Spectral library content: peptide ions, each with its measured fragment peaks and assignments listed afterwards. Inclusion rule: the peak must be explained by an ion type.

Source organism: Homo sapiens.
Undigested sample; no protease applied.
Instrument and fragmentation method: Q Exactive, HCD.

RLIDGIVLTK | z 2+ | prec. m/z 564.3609
```
129.102 = 992 (y1-H2O)
130.086 = 265 (y1-NH3)
147.113 = 474 (y1)
230.149 = 177 (y2-H2O)
248.160 = 729 (y2)
270.181 = 453 (int(GIV))
361.244 = 288 (y3)
383.264 = 71 (int(GIVL))
384.242 = 84 (b7++)
460.314 = 94 (y4)
498.302 = 343 (b4)
555.321 = 113 (b5)
555.351 = 85 (p-H2O++)
555.849 = 121 (p-NH3++)
630.420 = 115 (y6)
640.412 = 86 (a6)
668.408 = 573 (b6)
739.484 = 229 (a7)
767.477 = 1000 (b7)
852.564 = 281 (a8)
880.561 = 685 (b8)
953.605 = 83 (y9-H2O)
963.598 = 70 (b9-H2O)
981.607 = 284 (b9)
```
Assignment confidence: 99%

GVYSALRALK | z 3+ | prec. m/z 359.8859
```
129.102 = 1000 (a2)
130.086 = 87 (y1-NH3)
131.081 = 25 (int(SA-CO))
136.075 = 840 (immonium Y)
147.112 = 96 (y1)
157.097 = 125 (b2)
159.076 = 19 (int(SA))
223.108 = 122 (int(YS-CO))
233.093 = 48 (int(YS-H2O))
251.102 = 53 (int(YS))
260.196 = 16 (y2)
336.230 = 36 (y6++)
379.747 = 189 (y7++)
452.274 = 22 (y8-H2O++)
461.279 = 238 (y8++)
487.333 = 27 (y4)
600.418 = 75 (y5)
654.431 = 15 (y6-NH3)
671.455 = 209 (y6)
740.478 = 20 (y7-H2O)
758.487 = 295 (y7)
```
Assignment confidence: 99%

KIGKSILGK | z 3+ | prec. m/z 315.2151
```
101.107 = 62 (a1)
129.102 = 1000 (y1-H2O)
130.086 = 137 (y1-NH3)
141.102 = 93 (b3-H2O++)
143.118 = 19 (int(IG-CO))
147.112 = 217 (y1)
159.113 = 39 (y3++)
171.113 = 65 (int(IG))
173.128 = 143 (int(SI-CO))
186.124 = 309 (y2-H2O)
187.108 = 57 (y2-NH3)
201.123 = 49 (int(SI))
204.134 = 479 (y2)
215.655 = 17 (y4++)
225.160 = 38 (b2-NH3)
227.175 = 16 (int(IL))
249.158 = 65 (b5-NH3++)
282.180 = 63 (b3-NH3)
299.208 = 55 (b3)
305.699 = 21 (b6-NH3++)
309.539 = 393 (p-NH3+++)
317.218 = 555 (y3)
342.724 = 41 (y7-H2O++)
351.729 = 201 (y7++)
399.266 = 23 (b8++)
399.760 = 40 (y8-NH3++)
408.271 = 233 (y8++)
410.275 = 53 (b4-NH3)
427.303 = 66 (b4)
430.301 = 94 (y4)
497.307 = 28 (b5-NH3)
499.325 = 66 (y5-H2O)
517.335 = 183 (y5)
627.417 = 19 (b6)
645.429 = 36 (y6)
684.441 = 30 (y7-H2O)
702.450 = 243 (y7)
```
Assignment confidence: 99%

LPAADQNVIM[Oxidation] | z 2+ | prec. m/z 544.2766
```
166.053 = 1000 (y1)
183.149 = 26 (a2)
211.144 = 33 (b2)
215.139 = 65 (y2-CH4SO)
240.134 = 28 (int(PAA))
279.137 = 300 (y2)
282.181 = 21 (b3)
342.178 = 21 (int(QNV))
353.218 = 27 (b4)
355.161 = 64 (int(PAAD))
358.135 = 25 (int(DQN))
457.204 = 26 (int(DQNV))
468.245 = 46 (b5)
483.220 = 47 (int(PAADQ))
512.275 = 25 (p-CH4SO++)
596.303 = 74 (b6)
682.353 = 17 (a7)
693.320 = 41 (b7-NH3)
710.346 = 266 (b7)
781.419 = 67 (a8)
791.407 = 21 (b8-H2O)
792.390 = 73 (b8-NH3)
809.415 = 244 (b8)
922.501 = 29 (b9)
```
Assignment confidence: 99%